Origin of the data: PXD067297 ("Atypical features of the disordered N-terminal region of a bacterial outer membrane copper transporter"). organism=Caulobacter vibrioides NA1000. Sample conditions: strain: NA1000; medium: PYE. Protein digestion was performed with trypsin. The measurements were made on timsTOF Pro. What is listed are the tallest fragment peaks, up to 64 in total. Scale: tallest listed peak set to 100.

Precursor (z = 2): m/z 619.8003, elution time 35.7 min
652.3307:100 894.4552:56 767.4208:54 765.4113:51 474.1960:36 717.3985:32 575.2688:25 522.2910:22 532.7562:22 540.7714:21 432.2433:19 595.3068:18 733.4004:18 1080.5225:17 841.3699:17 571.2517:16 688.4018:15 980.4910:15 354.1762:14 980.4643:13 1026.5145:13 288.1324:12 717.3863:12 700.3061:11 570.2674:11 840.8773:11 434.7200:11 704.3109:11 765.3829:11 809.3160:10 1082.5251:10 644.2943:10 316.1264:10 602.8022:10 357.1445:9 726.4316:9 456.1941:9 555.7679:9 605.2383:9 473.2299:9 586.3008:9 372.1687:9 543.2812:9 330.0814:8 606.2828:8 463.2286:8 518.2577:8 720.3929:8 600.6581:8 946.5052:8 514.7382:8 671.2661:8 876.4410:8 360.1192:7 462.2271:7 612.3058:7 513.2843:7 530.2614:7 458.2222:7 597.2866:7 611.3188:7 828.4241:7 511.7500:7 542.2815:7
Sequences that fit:
1. SAWEIGYVADK [probable, 90%]
Mods: none
Elemental formula: C57H83N13O18
Calculated monoisotopic mass: 1237.5979 Da
Precursor error: -9.6 ppm
Share of listed intensity explained: 35%
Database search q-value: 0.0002
Observed mass: 1237.586 Da
Order taken from the database: S1-A2, V8-K11
Ions assigned: 432.2433 = y4; 595.3068 = y5 +Y; 652.3307 = y6 +G; 765.4113 = y7 +I; 894.4552 = y8 +E; 1080.5225 = y9 +W; 540.7714 = y9^2+; 474.1960 = b4; 644.2943 = b6 +IG; 876.4410 = y8-H2O